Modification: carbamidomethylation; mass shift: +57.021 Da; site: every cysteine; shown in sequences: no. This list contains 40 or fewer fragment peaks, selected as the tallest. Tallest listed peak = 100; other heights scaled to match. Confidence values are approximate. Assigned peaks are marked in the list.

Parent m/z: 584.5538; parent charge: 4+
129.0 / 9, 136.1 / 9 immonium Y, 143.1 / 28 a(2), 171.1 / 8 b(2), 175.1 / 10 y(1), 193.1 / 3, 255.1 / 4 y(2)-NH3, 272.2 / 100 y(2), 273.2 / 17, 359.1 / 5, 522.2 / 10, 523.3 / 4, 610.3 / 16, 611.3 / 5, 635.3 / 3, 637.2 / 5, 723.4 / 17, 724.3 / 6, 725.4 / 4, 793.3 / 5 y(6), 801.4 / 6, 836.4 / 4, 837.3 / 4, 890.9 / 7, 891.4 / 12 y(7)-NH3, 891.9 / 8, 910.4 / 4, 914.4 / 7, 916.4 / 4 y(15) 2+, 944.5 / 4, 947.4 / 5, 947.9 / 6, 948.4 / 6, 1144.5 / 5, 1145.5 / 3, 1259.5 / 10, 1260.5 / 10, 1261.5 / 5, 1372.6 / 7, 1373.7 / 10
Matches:
1) GILGYEERPLVSIDYKDDPR (0.90)
Elemental formula: C104H163N27O34
Precursor error: +0.2 ppm
Matched intensity: 46%
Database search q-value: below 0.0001
Observed mass: 2334.186 Da
Order not shown by the fragments: G1-I2, L3-Y5, E6-D14, Y15-D18

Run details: organism=Trichodesmium erythraeum IMS101. Recorded for this sample: strain: IMS101. The digesting enzyme was trypsin. Recorded on Orbitrap Fusion. Low-resolution MS/MS; allow 0.5 m/z on fragment masses.